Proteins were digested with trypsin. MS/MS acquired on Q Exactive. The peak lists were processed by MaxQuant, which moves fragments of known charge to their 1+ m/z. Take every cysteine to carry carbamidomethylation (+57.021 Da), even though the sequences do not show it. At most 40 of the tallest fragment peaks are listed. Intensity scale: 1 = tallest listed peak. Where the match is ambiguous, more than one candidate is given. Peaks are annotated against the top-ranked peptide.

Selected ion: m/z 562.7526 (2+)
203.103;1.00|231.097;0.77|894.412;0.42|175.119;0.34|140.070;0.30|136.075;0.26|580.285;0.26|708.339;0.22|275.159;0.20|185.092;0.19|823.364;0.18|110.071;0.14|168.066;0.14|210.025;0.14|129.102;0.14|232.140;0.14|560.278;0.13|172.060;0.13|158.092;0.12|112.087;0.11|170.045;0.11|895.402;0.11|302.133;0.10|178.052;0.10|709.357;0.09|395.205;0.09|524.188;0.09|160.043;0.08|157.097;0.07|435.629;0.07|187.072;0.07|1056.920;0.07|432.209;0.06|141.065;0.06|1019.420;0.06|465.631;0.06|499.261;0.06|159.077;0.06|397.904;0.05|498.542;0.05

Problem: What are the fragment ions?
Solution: 175.119 (y1 +R), 232.140 (y2 +G), 395.205 (y3 +Y), 580.285 (y5 +GQ), 708.339 (y6 +Q), 823.364 (y7 +D), 894.412 (y8 +A), 231.097 (b2 +TE), 302.133 (b3 +A), 158.092 (y1-NH3), 203.103 (a2), 159.077 (internal AD-CO), 187.072 (internal AD), 112.087 (R-NH3 immonium), 136.075 (Y immonium)

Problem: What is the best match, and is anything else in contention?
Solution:
#1 TEADQGQYGR (99%)

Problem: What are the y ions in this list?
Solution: y1, y2, y3, y5, y6, y7 and y8.

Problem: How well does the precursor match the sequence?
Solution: With a calculated m/z of 562.7520, the error comes to +1.1 ppm.

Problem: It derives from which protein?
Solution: DNA-directed RNA polymerase subunit alpha (rpoA, Q31L30), residues 12 to 21.

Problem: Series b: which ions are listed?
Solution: b2 and b3.